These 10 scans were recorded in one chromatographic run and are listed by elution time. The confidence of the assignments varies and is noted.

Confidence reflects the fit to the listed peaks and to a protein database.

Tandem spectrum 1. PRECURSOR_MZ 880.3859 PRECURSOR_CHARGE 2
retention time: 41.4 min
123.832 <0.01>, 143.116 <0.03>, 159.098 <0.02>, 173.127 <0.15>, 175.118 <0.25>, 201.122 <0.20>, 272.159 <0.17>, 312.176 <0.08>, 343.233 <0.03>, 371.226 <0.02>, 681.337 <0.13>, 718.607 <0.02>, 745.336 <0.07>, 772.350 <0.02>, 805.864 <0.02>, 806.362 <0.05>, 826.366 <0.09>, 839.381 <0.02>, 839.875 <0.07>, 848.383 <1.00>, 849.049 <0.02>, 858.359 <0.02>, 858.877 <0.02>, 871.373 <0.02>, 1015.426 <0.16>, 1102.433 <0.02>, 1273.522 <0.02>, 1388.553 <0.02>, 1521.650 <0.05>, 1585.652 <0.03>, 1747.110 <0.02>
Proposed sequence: TVAVYSEQDTGQM[Oxidation]HR + a sodium ion in place of a proton (+21.982 Da) (site open)
Reliability: highly likely
Neutral mass: 1758.757 Da
Peak annotations: 173.13 [a2]; 175.12 [y1]; 201.12 [b2]; 272.16 [b3]; 312.18 [y2]; 343.23 [a4]; 371.23 [b4]; 681.34 [y6-CH4SO]; 745.34 [y6]; 772.35 [b7]; 848.38 [precursor-CH4SO²⁺]; 871.37 [precursor-H2O²⁺]; 1015.43 [b9]; 1521.65 [b14-CH4SO]; 1585.65 [b14]

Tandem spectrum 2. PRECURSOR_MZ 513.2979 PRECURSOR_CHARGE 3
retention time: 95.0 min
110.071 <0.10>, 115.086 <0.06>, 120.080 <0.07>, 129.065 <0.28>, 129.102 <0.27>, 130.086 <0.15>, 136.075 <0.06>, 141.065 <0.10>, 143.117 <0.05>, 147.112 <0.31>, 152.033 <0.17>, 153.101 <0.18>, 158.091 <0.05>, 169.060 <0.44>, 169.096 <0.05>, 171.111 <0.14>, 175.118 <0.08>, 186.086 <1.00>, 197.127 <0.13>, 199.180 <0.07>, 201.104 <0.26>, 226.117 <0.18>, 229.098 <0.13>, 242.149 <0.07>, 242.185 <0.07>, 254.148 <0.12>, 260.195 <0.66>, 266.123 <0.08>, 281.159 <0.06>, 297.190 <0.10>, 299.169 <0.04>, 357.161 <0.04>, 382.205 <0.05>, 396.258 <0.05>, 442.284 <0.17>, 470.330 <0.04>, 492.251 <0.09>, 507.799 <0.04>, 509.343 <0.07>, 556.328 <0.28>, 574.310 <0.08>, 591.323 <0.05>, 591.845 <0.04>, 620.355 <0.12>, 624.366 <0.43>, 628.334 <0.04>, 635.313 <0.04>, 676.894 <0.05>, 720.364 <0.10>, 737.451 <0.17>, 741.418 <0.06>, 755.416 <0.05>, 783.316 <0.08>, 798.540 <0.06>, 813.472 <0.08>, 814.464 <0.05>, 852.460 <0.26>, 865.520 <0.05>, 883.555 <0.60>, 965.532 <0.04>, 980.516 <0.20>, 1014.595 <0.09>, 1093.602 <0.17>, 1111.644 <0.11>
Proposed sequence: GQIGAPMPGK[Methyl]VIDIK
Reliability: more likely than not
Also possible: GQIGAPMPGKVID[Methyl]IK [less likely]
Neutral mass: 1536.872 Da
Peak annotations (best match): 129.07 [int. GA]; 129.10 [y1-H2O]; 130.09 [y1-NH3]; 143.12 [int. IG-CO]; 147.11 [y1]; 158.09 [a2]; 169.06 [b2-NH3]; 169.10 [int. AP]; 171.11 [int. IG]; 186.09 [b2]; 201.10 [int. PM-CO]; 226.12 [int. GAP]; 229.10 [int. PM]; 242.15 [int. QI]; 242.19 [y2-H2O]; 260.20 [y2]; 281.16 [b3-H2O]; 297.19 [int. PGK[Methyl]]; 299.17 [b3]; 396.26 [int. PGK[Methyl]V]; 442.28 [y8²⁺]; 507.80 [y9²⁺]; 509.34 [int. PGK[Methyl]VI]; 556.33 [y10²⁺]; 591.85 [y11²⁺]; 620.36 [y12²⁺]; 624.37 [int. PGK[Methyl]VID]; 676.89 [y13²⁺]; 883.56 [y8]; 1014.60 [y9]; 1111.64 [y10]

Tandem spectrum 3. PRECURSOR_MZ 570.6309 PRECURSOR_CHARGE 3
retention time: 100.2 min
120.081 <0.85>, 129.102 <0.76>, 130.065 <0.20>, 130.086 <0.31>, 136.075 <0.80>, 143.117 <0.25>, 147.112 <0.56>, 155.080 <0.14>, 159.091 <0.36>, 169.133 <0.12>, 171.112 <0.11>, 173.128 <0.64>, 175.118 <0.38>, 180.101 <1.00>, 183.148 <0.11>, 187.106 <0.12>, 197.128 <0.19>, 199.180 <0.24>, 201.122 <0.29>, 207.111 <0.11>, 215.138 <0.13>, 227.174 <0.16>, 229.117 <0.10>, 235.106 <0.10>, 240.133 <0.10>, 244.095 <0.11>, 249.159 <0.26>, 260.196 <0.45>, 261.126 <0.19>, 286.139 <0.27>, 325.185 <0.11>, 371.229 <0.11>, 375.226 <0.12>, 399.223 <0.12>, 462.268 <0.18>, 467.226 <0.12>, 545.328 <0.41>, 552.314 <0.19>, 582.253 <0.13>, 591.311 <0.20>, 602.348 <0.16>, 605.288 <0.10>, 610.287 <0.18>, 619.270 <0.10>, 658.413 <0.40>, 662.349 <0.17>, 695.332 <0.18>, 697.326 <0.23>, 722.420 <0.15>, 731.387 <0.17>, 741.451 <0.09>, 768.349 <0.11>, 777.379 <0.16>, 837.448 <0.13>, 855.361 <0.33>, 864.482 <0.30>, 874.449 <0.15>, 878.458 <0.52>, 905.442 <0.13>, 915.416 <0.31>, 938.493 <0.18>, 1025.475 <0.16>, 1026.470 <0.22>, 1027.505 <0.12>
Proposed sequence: KAYVEAN[Deamidated]QM[Oxidation]LGDLIK
Reliability: highly likely
PTMs: deamidation on N7 and oxidation on M9
Formula: C75H124N18O25S
Calculated monoisotopic mass: 1708.8706 Da
Explained intensity: 32%
Neutral mass: 1708.871 Da
Residues the ladder does not order: K1-V4, G11-L13
Peak annotations: 129.10 [y1-H2O]; 130.09 [y1-NH3]; 136.08 [Y immonium]; 147.11 [y1]; 260.20 [y2]; 286.14 [int. LGD]; 399.22 [int. LGDL]; 462.27 [b4]; 545.33 [y5]; 591.31 [b5]; 658.41 [y6]; 662.35 [b6]; 741.45 [y7-CH4SO]; 777.38 [b7]; 905.44 [b8]

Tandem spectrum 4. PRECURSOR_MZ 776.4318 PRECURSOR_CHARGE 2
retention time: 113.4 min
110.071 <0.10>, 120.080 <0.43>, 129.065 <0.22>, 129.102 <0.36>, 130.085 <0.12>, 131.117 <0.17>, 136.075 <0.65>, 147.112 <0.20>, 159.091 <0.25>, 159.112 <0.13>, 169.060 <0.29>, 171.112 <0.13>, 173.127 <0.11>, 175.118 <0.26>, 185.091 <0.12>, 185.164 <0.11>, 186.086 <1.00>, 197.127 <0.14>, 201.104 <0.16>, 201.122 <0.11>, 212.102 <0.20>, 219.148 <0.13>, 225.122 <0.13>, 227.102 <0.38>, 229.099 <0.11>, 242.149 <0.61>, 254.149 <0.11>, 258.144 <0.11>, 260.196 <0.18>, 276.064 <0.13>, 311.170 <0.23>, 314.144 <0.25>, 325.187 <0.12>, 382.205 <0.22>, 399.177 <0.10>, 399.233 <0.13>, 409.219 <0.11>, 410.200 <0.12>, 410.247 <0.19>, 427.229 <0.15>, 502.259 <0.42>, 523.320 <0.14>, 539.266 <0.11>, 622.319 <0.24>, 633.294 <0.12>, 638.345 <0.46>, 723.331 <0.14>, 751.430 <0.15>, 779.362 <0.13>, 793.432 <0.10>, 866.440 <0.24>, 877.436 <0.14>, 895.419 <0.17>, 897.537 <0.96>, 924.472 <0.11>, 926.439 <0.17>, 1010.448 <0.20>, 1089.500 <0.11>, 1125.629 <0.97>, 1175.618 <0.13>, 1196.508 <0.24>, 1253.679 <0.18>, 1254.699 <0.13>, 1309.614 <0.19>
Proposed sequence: GQIGAPMPGK[Formyl]VIDIK
Reliability: about even
Neutral mass: 1550.849 Da
Peak annotations: 129.10 [y1-H2O]; 130.09 [y1-NH3]; 147.11 [y1]; 169.06 [b2-NH3]; 186.09 [b2]; 242.15 [int. IGA]; 260.20 [y2]; 311.17 [int. PGK[Formyl]]; 399.23 [a5]; 409.22 [b5-H2O]; 410.20 [b5-NH3]; 427.23 [b5]; 523.32 [int. PGK[Formyl]VI]; 539.27 [int. PMPGK[Formyl]]; 638.35 [int. PGK[Formyl]VID]; 897.54 [y8]; 1125.63 [y10]; 1253.68 [y12]

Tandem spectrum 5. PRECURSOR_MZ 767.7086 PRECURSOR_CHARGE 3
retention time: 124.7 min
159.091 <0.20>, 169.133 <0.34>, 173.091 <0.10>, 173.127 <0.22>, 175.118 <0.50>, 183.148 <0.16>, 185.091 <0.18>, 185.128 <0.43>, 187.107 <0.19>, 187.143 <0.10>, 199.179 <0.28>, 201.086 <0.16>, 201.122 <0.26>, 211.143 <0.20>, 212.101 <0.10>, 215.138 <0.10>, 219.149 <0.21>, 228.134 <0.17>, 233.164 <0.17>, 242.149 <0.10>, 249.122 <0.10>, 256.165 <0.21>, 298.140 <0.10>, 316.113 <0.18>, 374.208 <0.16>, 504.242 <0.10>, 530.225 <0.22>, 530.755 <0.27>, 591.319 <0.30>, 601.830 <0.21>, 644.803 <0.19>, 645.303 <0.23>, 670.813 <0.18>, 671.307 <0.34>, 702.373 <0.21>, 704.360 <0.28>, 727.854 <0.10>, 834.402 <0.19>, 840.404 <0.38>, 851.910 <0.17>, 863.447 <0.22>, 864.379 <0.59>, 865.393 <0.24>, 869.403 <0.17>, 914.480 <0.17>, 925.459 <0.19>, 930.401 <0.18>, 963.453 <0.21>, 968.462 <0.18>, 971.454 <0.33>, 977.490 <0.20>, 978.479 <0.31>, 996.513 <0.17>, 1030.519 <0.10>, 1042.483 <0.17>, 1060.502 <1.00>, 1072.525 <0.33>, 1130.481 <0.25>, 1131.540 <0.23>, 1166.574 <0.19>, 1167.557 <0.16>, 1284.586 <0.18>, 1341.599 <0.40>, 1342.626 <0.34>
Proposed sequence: LAAEDVTFIGPDTHAIQ[Deamidated]AMGDK
Reliability: more likely than not
Neutral mass: 2300.104 Da
Peak annotations: 185.13 [b2]; 256.17 [b3]; 671.31 [y13²⁺]; 727.85 [y14²⁺]; 834.40 [y8]; 851.91 [y16²⁺]; 971.45 [y9]; 1072.53 [y10]; 1284.59 [y12]; 1341.60 [y13]
Likely co-fragmented peptide: PLYVLNEEGGPAPVC[Carbamidomethyl]SLEAER (3+), giving 175.12 [y1]; 211.14 [b2]; 374.21 [b3]; 504.24 [y4]; 704.36 [y6]; 963.45 [y8]; 1060.50 [y9]; 1131.54 [y10]

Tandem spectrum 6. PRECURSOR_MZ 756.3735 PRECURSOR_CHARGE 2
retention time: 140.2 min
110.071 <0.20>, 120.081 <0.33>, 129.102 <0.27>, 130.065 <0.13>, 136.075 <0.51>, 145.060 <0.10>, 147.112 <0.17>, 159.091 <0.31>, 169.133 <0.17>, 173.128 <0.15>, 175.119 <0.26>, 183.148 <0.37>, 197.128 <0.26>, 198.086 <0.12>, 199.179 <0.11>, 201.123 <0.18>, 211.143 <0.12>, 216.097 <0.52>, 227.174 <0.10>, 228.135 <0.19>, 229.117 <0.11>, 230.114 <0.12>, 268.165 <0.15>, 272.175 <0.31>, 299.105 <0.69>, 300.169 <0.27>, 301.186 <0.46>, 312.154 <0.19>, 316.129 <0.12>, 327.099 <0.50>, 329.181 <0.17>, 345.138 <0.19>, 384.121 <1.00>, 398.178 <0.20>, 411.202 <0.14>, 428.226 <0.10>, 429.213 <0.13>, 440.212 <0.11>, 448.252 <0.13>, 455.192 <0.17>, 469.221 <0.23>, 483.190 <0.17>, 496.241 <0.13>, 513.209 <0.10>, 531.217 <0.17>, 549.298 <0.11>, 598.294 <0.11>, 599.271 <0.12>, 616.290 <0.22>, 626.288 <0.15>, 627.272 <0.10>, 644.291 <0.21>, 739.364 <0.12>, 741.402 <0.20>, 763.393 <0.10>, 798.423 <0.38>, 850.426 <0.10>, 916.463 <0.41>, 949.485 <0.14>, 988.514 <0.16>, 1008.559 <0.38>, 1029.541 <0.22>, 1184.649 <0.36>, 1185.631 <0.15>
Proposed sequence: M[Dioxidation]YGVLPWNAFPGK
Reliability: highly likely
PTMs: dioxidation on M1
Formula: C72H102N16O18S
Calculated monoisotopic mass: 1510.7279 Da
Explained intensity: 40%
Neutral mass: 1510.732 Da
Residues the ladder does not order: M1-Y2, P6-A9, P11-G12
Peak annotations: 120.08 [F immonium]; 129.10 [y1-H2O]; 136.08 [Y immonium]; 147.11 [y1]; 159.09 [W immonium]; 299.11 [a2]; 301.19 [y3]; 327.10 [b2]; 384.12 [b3]; 398.18 [int. PWN]; 448.25 [y4]; 455.19 [a4]; 483.19 [b4]; 916.46 [y8]; 1029.54 [y9]; 1185.63 [y11]

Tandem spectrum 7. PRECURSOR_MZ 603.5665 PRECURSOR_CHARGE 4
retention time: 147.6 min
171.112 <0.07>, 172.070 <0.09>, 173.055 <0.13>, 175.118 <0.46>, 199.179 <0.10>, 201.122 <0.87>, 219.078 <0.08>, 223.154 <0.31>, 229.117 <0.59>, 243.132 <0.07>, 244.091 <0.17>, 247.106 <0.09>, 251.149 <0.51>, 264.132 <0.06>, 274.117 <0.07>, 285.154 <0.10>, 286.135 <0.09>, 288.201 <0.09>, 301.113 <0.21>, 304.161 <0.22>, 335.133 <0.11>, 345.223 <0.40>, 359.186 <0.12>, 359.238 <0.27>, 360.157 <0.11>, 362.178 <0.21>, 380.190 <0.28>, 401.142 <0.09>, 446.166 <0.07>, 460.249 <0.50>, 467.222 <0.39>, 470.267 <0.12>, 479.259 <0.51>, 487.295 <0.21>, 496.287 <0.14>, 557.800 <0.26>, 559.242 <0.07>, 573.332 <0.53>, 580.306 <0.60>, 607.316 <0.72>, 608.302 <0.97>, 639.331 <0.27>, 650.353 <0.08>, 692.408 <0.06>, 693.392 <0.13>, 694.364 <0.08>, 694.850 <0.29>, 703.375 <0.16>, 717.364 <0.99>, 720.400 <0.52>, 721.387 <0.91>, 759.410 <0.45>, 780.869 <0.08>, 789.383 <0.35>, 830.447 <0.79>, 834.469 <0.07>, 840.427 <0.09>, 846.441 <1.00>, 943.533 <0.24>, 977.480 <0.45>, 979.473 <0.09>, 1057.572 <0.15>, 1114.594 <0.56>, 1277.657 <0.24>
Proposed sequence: HIEVQILGDQYGNILHLYER at M+1
Reliability: more likely than not
Also possible: HIEVQ[Deamidated]ILGDQYGNILHLYER [less likely]
Neutral mass: 2410.237 Da (M+1 peak)
Peak annotations (best match): 171.11 [int. LG]; 172.07 [int. GN]; 173.06 [int. GD]; 175.12 [y1]; 201.12 [int. EV-CO]; 223.15 [a2]; 229.12 [int. EV]; 243.13 [int. IE]; 244.09 [int. DQ]; 251.15 [b2]; 285.15 [int. GNI]; 301.11 [int. GDQ]; 304.16 [y2]; 335.13 [int. YGN]; 359.19 [y5²⁺]; 362.18 [b3-H2O]; 380.19 [b3]; 467.22 [y3]; 479.26 [b4]; 557.80 [y9²⁺]; 580.31 [y4]; 607.32 [b5]; 639.33 [y10²⁺]; 692.41 [a6]; 694.85 [y11-NH3²⁺]; 717.36 [y5]; 720.40 [b6]; 780.87 [y13-NH3²⁺]; 789.38 [y13²⁺]; 830.45 [y6]; 943.53 [y7]; 1057.57 [y8]; 1114.59 [y9]; 1277.66 [y10]

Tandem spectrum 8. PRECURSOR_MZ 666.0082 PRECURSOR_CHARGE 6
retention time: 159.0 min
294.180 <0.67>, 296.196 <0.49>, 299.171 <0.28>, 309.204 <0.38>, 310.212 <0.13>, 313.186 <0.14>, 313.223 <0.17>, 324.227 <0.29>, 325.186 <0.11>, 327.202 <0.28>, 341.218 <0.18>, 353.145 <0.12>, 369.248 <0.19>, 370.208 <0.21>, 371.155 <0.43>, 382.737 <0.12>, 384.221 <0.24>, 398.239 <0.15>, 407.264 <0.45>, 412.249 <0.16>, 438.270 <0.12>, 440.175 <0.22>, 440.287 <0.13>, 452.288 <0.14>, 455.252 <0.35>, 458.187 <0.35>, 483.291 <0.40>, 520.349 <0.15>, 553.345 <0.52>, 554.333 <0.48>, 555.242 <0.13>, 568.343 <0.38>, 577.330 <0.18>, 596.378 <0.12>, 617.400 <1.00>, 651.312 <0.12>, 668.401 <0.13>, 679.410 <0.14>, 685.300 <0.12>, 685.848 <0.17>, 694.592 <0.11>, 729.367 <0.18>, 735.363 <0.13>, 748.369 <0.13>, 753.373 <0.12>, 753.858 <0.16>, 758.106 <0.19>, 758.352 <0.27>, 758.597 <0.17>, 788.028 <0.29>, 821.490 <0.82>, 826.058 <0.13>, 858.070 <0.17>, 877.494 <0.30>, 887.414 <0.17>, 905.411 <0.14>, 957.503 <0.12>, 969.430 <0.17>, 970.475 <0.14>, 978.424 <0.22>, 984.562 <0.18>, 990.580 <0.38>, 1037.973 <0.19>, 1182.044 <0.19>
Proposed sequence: AIAIAAGVPVVPGTDSPISSLHEAHEFSNTYGFPIIFK, carrying a potassium ion in place of a proton (+37.956 Da) at an undetermined site
Reliability: about even
Neutral mass: 3990.006 Da
Peak annotations: 294.18 [y2]; 296.20 [int. VPV]; 299.17 [int. AAGV]; 309.20 [y5²⁺]; 313.19 [int. IAAG]; 324.23 [int. PII]; 325.19 [int. AGVP]; 327.20 [int. AIAA]; 369.25 [b4]; 371.16 [int. PGTD]; 382.74 [y6²⁺]; 407.26 [y3]; 440.29 [b5]; 458.19 [int. PGTDS]; 520.35 [y4]; 555.24 [int. PGTDSP]; 568.34 [b7]; 617.40 [y5]; 788.03 [y20³⁺]; 821.49 [y7]; 858.07 [y22³⁺]; 984.56 [y8]; 1037.97 [y17²⁺]

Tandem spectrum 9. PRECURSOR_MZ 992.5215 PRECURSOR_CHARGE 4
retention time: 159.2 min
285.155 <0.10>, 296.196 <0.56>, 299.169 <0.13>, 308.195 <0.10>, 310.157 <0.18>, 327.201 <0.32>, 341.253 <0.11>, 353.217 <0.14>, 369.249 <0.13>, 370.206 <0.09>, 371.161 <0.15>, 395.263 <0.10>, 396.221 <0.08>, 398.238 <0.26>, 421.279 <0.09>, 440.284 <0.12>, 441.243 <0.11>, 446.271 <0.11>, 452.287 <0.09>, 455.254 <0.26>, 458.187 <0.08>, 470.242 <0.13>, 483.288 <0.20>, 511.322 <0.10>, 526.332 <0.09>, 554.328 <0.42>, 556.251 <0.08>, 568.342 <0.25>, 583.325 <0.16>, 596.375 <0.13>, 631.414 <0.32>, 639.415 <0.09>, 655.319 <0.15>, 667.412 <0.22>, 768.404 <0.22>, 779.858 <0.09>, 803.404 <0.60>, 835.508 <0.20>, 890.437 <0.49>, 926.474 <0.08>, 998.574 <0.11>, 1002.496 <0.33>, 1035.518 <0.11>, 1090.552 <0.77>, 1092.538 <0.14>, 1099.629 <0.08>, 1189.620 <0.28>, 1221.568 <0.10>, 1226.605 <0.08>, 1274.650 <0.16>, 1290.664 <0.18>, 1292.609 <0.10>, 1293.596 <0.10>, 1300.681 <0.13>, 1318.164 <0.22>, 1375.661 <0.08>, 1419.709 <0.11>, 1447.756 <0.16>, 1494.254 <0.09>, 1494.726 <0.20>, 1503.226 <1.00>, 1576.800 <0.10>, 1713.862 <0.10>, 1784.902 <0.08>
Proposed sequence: no peptide assigned
Neutral mass: 3966.057 Da

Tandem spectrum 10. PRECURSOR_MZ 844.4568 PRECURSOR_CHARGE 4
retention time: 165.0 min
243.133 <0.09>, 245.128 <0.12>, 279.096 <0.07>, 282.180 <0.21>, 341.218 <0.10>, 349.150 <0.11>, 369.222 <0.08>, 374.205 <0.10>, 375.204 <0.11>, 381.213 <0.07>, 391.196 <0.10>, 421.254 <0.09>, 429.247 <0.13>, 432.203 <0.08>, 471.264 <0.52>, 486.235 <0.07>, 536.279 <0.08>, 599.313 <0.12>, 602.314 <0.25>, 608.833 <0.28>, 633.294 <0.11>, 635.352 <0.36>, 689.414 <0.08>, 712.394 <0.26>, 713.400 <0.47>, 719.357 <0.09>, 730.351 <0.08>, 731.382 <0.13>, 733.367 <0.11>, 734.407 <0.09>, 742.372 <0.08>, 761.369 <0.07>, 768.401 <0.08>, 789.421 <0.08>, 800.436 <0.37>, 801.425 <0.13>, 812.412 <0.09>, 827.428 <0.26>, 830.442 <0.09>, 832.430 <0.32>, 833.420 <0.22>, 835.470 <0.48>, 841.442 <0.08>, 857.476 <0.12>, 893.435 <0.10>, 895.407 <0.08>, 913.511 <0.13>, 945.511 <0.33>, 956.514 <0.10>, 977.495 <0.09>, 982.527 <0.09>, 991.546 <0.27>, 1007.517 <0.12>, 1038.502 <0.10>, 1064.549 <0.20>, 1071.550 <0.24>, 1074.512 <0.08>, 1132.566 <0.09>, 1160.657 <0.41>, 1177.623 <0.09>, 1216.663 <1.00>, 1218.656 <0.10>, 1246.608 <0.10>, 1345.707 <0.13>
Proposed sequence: MLPQPYLLDPSITLGQYVQPQGVTVVDFVR at M+1
Reliability: more likely than not
Also possible: MLPQPYLLDPSITLGQYVQ[Deamidated]PQGVTVVDFVR [less likely]
Neutral mass: 3373.798 Da (M+1 peak)
Peak annotations (best match): 245.13 [b2]; 349.15 [int. GQY]; 374.21 [int. PYL]; 391.20 [int. QYV]; 421.25 [y3]; 486.24 [int. PQPY]; 536.28 [y4]; 599.31 [int. PQPYL]; 602.31 [int. PYLLD]; 608.83 [y11²⁺]; 635.35 [y5]; 712.39 [int. PQPYLL]; 713.40 [y13-H2O²⁺]; 730.35 [b6]; 734.41 [y6]; 835.47 [y7]; 956.51 [b8]; 991.55 [y9]; 1071.55 [b9]; 1216.66 [y11]

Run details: Sampled organism(s): Mus musculus. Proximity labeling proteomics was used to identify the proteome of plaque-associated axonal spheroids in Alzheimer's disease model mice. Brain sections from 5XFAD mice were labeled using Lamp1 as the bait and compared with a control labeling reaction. Experimental condition: treatment: proximity labeling with Lamp1 bait. Proteolysis: trypsin. The mass spectrometer used was Q Exactive, with HCD as the fragmentation method.